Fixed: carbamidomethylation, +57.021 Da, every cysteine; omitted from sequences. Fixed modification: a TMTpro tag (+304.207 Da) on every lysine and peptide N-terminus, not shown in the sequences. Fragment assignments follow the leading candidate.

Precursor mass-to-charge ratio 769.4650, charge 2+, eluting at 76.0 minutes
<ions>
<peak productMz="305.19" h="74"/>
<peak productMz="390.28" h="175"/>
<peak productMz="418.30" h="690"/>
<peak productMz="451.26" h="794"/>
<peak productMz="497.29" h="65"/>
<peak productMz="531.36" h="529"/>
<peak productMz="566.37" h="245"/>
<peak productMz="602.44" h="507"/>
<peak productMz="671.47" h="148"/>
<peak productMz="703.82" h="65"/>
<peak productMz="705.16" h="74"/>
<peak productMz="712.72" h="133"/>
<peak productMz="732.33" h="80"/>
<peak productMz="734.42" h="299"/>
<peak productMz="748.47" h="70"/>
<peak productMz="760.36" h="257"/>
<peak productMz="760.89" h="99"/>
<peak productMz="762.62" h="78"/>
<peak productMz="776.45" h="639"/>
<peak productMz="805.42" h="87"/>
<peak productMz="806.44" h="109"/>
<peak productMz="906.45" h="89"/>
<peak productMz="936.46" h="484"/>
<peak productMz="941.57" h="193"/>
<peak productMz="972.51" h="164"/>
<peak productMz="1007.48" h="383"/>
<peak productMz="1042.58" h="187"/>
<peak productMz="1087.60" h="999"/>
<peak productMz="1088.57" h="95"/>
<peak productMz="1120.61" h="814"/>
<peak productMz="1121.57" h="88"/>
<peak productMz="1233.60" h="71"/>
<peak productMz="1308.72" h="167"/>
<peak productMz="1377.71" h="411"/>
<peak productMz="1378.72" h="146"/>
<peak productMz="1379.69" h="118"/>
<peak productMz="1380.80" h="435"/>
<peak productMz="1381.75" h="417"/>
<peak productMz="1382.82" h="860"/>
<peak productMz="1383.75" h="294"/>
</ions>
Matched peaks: {"a1": 390.28, "b1": 418.30, "y1": 451.26, "b2": 531.36, "y2": 566.37, "b3": 602.44, "a4": 734.42, "parent-H2O(2+)": 760.36, "b4": 762.62, "y4": 776.45, "y5": 936.46, "b6": 972.51, "y6": 1007.48, "b7": 1087.60, "b7 M+1": 1088.57, "y7": 1120.61, "y7 M+1": 1121.57}
Plausible peptides:
#1 ILACPLDK - firm
PTMs: only the fixed ones
Formula: C57[13C]14H122N12[15N]4O18S
Theoretical neutral mass: 1536.9195 Da
Intensity explained: 62%
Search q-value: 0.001
Protein match: Protein YcaR in KDO2-Lipid A biosynthesis cluster (KY5_2496, A0A291Q7W3)
Species: Streptomyces formicae
Measured neutral mass: 1536.915 Da

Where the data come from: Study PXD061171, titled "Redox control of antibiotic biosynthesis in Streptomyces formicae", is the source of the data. Species sampled: Streptomyces formicae. Recorded for this sample: material: whole-cell biomass; medium: SFM agar; time: 5 days growth. The proteins had been digested by trypsin. Tandem mass spectra were obtained on Orbitrap Eclipse by means of CID fragmentation. Expect fragment mass errors of up to 0.5 m/z.